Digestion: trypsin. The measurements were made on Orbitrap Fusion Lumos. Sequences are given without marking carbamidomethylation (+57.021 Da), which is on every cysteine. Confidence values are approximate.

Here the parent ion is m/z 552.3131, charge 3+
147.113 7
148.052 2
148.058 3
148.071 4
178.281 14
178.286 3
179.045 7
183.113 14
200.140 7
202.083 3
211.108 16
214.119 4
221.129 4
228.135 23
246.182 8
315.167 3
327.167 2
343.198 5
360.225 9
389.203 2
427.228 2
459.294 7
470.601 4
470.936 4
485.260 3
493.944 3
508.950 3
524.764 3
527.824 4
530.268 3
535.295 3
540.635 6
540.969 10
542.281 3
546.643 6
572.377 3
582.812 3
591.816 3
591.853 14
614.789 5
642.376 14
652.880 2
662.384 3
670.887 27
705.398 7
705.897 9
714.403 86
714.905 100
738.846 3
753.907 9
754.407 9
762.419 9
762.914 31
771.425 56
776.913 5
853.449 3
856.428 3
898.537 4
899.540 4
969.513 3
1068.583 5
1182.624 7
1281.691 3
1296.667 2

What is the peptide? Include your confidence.
LNSGTQRPTQIVNVK
Assignment confidence: high

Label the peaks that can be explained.
y1 at 147.113 | y2 at 246.182 | y3 at 360.225 | y4 at 459.294 | y5 at 572.377 | y8 at 898.537 | y9^2 at 527.824 | y10^2 at 591.853 | y11^2 at 642.376 | y12^2 at 670.887 | y13^2 at 714.403 | y14^2 at 771.425 | b2 at 228.135 | b3 at 315.167 | b10^2 at 542.281 | y3-17 at 343.198 | y13-18^2 at 705.398 | y14-18^2 at 762.419 | y14-17^2 at 762.914 | b2-17 at 211.108 | a2 at 200.140 | prec-17^3 at 546.643 | int NS at 202.083 | int VN at 214.119 | int PTQ at 327.167 | y13-18^2 isotope at 705.897 | y13^2 isotope at 714.905 | y8 isotope at 899.540

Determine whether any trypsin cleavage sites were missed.
Count: 0.

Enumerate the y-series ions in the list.
y1, y2, y3, y4, y5, y8, y9, y10, y11, y12, y13 and y14.

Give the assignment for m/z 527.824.
m/z 527.824 corresponds to y9^2, i.e. the last 9 residues (RPTQIVNVK), charge 2+.